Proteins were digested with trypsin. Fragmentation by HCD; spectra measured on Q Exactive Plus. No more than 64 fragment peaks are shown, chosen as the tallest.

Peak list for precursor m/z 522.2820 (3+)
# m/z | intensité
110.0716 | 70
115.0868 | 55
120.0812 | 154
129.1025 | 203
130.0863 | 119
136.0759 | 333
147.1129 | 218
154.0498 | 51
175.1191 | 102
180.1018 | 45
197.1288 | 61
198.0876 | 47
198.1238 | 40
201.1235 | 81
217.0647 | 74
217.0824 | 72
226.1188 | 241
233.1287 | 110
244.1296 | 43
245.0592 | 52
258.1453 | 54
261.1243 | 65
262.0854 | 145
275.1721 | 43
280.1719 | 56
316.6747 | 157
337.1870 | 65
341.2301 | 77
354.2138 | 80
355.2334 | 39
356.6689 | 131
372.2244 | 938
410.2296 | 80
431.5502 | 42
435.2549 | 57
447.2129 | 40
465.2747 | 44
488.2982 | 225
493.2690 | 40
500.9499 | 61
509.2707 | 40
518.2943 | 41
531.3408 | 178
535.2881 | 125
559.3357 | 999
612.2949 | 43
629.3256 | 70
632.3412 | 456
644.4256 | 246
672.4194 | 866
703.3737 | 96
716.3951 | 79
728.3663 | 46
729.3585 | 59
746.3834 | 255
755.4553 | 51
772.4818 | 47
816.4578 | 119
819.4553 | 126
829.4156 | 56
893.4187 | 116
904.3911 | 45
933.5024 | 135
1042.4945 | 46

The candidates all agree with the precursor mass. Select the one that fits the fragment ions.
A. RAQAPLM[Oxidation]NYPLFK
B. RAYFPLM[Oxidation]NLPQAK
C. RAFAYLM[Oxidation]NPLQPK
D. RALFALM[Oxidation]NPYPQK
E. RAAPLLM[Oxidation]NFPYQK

RALFALM[Oxidation]NPYPQK, option D.

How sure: 0.99
Identified fragments:
147.11,y1
275.17,y2
372.22,y3
535.29,y4
632.34,y5
316.67,y5++
746.38,y6
893.42,y7
447.21,y7++
341.23,b3
488.30,b4
559.34,b5
280.17,b5++
672.42,b6
819.46,b7
410.23,b7++
933.50,b8
129.10,y1-H2O
130.09,y1-NH3
258.15,y2-NH3
354.21,y3-H2O
729.36,y6-NH3
829.42,y7-CH4SO
755.46,b7-CH4SO
531.34,a5
644.43,a6
500.95,prec-CH4SO+++
198.12,internal-PQ-CO
226.12,internal-PQ
233.13,internal-PY-CO
261.12,internal-PY
262.09,internal-M[Oxidation]N
120.08,imm(F)
136.08,imm(Y)